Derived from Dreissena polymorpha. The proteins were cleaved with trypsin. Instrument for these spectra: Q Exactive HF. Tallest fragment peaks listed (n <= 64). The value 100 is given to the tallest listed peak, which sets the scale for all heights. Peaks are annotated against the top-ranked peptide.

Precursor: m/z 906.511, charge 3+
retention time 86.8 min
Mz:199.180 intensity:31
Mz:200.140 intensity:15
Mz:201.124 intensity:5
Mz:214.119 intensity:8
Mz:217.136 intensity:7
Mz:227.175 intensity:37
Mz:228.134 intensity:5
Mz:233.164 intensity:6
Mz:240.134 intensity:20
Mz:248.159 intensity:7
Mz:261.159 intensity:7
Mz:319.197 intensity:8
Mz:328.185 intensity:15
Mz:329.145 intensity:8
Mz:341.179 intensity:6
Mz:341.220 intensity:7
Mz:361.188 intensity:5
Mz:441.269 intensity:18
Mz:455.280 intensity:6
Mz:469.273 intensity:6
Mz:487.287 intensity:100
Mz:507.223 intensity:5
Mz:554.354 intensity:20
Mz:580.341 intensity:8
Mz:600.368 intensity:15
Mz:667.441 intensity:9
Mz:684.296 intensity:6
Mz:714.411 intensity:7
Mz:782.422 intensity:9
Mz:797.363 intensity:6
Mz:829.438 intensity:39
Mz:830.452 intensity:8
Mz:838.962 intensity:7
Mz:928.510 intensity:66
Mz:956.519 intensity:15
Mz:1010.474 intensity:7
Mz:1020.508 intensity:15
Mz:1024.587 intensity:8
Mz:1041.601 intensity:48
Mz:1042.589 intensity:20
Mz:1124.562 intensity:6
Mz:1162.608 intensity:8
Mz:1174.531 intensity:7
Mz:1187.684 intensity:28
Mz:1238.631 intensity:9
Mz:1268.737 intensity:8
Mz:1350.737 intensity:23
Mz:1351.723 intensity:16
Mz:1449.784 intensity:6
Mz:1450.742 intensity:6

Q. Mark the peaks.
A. 199.180 -> a2+, 200.140 -> int NL-CO, 214.119 -> int VN, 227.175 -> b2+, 228.134 -> int NL, 240.134 -> int PAA, 248.159 -> y2+, 319.197 -> y3+, 328.185 -> int LVD, 329.145 -> int VDN, 341.179 -> int PAAT, 341.220 -> int NLL, 441.269 -> b4+, 469.273 -> y5-H2O+, 487.287 -> y5+, 554.354 -> b5+, 600.368 -> y6+, 667.441 -> b6+, 714.411 -> y7+, 782.422 -> b13++, 829.438 -> y8+, 830.452 -> b14-NH3++, 838.962 -> b14++, 928.510 -> y9+, 1024.587 -> b9+, 1041.601 -> y10+, 1187.684 -> b10+, 1268.737 -> y12+, 1350.737 -> b11+, 1449.784 -> b12+

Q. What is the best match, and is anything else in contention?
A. ILVDLIKNDYYVNLLVDNLPAATK - 99%

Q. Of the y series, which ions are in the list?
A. y2, y3, y5, y6, y7, y8, y9, y10 and y12.

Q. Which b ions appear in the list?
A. b2, b4, b5, b6, b9, b10, b11, b12, b13 and b14.

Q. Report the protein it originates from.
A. Transmembrane 9 superfamily member (DPMN_057215, A0A9D4CU10), residues 116 to 139.